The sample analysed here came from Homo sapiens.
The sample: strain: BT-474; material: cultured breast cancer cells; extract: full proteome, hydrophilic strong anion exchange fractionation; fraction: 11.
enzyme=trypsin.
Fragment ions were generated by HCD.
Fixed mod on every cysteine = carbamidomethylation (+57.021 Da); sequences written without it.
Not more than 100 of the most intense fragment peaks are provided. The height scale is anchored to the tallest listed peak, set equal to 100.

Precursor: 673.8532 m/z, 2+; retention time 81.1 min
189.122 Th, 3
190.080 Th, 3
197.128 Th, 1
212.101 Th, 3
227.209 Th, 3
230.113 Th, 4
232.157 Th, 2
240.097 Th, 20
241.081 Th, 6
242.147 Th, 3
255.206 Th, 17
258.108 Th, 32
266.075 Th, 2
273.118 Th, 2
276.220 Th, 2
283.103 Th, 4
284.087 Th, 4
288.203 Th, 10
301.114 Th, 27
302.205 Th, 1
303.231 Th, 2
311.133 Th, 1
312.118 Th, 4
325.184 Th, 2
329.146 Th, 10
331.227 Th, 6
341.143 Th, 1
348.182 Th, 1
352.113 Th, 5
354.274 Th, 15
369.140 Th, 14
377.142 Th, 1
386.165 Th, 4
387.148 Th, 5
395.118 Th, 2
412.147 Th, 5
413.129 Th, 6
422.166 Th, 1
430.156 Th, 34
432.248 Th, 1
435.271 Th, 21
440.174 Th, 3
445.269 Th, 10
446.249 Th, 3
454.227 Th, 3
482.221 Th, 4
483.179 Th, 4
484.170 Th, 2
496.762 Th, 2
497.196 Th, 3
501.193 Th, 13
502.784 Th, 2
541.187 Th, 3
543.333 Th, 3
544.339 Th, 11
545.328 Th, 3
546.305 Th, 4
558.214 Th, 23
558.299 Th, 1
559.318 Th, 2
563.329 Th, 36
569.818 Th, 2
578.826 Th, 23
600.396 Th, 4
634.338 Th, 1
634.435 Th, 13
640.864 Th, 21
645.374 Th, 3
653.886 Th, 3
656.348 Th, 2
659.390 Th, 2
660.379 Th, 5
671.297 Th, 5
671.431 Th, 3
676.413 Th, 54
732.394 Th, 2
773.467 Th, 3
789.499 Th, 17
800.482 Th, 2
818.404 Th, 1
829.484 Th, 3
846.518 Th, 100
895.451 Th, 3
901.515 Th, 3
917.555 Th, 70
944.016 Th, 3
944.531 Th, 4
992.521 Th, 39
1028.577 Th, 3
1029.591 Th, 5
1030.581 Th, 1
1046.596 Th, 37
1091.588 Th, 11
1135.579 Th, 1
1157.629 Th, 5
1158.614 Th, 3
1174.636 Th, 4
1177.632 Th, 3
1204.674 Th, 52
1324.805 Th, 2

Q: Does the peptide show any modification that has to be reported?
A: Yes. On the peptide: carbamylation on the N-terminus.

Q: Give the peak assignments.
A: 288.203 is y2+ +LR, 435.271 is y3+ +F, 563.329 is y4+ +Q, 676.413 is y5+ +L, 789.499 is y6+ +L, 846.518 is y7+ +G, 917.555 is y8+ +A, 1046.596 is y9+ +E, 301.114 is b2+ +[Carbamyl]-EQ, 430.156 is b3+ +E, 501.193 is b4+ +A, 558.214 is b5+ +G, 671.297 is b6+ +L, 546.305 is y4-NH3+, 659.390 is y5-NH3+, 829.484 is y7-NH3+, 1028.577 is y9-H2O+, 1157.629 is y10-NH3+, 578.826 is y10-H2O++, 283.103 is b2-H2O+, 284.087 is b2-NH3+, 412.147 is b3-H2O+, 413.129 is b3-NH3+, 483.179 is b4-H2O+, 484.170 is b4-NH3+, 541.187 is b5-NH3+, 273.118 is a2+, 230.113 is internal QE-CO, 240.097 is internal QE-H2O, 258.108 is internal QE, 311.133 is internal QEA-H2O, 329.146 is internal QEA, 386.165 is internal QEAG

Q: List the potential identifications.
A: [Carbamyl]-EQEAGLLQFLR
Confidence in the match: 99%
Not ruled out: n/a

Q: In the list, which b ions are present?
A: b2, b3, b4, b5 and b6.